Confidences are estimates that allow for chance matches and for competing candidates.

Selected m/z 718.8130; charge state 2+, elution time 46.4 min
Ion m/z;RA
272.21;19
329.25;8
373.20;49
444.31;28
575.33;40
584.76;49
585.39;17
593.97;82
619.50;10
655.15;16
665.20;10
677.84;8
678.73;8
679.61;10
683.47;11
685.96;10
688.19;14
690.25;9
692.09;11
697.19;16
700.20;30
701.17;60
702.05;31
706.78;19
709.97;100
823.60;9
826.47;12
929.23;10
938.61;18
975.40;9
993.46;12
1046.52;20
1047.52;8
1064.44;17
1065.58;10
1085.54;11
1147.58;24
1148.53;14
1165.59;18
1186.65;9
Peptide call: SYTM(+15.99)DTFMATPR
Estimated probability: 99%
Error: +0.2 ppm
Intensity explained: 57%
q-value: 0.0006
Precursor neutral mass: 1435.611 Da
Labelled peaks: 272.21 = y2+, 373.20 = y3+, 444.31 = y4+, 575.33 = y5+, 593.97 = y10++, 709.97 = prec-H2O++, 823.60 = y7+, 938.61 = y8+, 975.40 = b8-H2O+, 993.46 = b8+, 1046.52 = b9-H2O+, 1047.52 = b9-H2O+ isotope, 1064.44 = b9+, 1065.58 = b9+ isotope, 1085.54 = y9+, 1147.58 = b10-H2O+, 1148.53 = b10-H2O+ isotope, 1165.59 = b10+, 1186.65 = y10+

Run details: Derived from Clostridioides difficile 050-P50-2011. The sample: material: cells (cytoplasmic proteome); genotype: wild type; treatment: low iron; dose: 0.2 µM iron; time: exponential growth phase; medium: Clostridium difficile minimal medium (CDMM). The proteins had been digested by trypsin. Fragmentation: CID; instrument: LTQ Orbitrap Elite. Fragment m/z values are accurate only to about 0.5.